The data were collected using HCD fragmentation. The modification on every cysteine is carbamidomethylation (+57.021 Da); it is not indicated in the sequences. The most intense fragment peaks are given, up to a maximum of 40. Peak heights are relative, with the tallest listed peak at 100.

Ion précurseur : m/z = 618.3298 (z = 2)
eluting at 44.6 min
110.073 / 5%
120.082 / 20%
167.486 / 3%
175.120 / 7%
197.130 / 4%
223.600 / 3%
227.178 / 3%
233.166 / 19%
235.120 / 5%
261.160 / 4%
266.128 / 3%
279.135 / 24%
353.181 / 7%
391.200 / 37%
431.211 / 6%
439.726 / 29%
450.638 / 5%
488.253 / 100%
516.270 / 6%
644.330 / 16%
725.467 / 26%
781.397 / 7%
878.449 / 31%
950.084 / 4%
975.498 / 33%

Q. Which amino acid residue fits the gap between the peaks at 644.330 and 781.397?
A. The two peaks differ by 137.067; this matches histidine (H), residue mass 137.059.

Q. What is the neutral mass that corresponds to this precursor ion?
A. The value is 1234.645 Da, the product of (m/z − 1.00728) and 2.

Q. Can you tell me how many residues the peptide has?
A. Its length is 10 residues.

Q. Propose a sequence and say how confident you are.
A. FLPPHQGFHR - confident, 99%

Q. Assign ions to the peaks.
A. {"y_1 +R": 175.120, "y_4 +GFH": 516.270, "y_5 +Q": 644.330, "y_6 +H": 781.397, "y_6++": 391.200, "y_7 +P": 878.449, "y_7++": 439.726, "y_8 +P": 975.498, "y_8++": 488.253, "b_2 +FL": 261.160, "y_7-NH3++": 431.211, "a_2": 233.166, "internal PH": 235.120, "internal HQ": 266.128, "Imm-H": 110.073, "Imm-F": 120.082}